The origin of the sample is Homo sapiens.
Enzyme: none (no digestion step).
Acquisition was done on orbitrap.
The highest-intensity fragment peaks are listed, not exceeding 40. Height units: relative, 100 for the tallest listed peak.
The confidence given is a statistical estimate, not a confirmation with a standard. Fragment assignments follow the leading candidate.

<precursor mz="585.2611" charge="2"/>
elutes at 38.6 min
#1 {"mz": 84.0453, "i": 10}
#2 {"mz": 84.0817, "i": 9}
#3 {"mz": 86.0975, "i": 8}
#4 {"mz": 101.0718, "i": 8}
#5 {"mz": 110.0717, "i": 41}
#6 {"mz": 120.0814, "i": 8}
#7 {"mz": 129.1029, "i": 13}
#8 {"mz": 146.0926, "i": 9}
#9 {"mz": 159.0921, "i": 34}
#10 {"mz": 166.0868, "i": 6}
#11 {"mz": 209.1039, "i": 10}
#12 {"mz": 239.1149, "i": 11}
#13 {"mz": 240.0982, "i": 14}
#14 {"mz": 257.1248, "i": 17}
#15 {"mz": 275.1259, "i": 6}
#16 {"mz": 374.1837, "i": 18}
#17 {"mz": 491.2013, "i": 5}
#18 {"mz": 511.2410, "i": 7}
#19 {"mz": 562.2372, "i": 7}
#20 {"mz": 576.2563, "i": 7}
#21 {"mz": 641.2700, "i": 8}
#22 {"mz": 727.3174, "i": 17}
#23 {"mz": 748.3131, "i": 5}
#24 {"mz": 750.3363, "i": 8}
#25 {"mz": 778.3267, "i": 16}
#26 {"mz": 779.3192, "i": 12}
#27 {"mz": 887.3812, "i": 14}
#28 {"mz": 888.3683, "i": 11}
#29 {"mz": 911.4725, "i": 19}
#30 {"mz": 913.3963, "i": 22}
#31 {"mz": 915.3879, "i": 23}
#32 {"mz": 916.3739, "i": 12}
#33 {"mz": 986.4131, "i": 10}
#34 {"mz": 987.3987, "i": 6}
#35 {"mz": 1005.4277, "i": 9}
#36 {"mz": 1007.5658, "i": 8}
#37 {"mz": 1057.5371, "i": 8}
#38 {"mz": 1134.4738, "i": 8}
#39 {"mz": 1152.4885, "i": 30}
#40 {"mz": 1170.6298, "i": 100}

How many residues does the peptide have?
9 residues long.

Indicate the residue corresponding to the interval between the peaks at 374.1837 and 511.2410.
Peak-to-peak difference 137.0573; matches histidine (H), residue mass 137.0589.

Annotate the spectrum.
110.07 [imm(H)] | 159.09 [imm(W)] | 915.39 [b7-H2O] | 913.40 [y7] | 374.18 [y3] | 257.12 [b2] | 727.32 [y6] | 778.33 [b6-H2O] | 240.10 [b2-NH3] | 916.37 [b7-NH3] | 779.32 [b6-NH3] | 239.11 [b2-H2O] | 84.05 [imm(E-H2O)] | 209.10 [HA internal] | 641.27 [b5-H2O] | 120.08 [imm(F)] | 101.07 [a1] | 576.26 [p-H2O^2] | 511.24 [y4] | 166.09 [y1] | 275.13 [HH internal] | 491.20 [SEHH internal]

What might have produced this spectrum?
QQWSEHHAF - firm, 99%

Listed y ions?
y1, y3, y4, y6 and y7.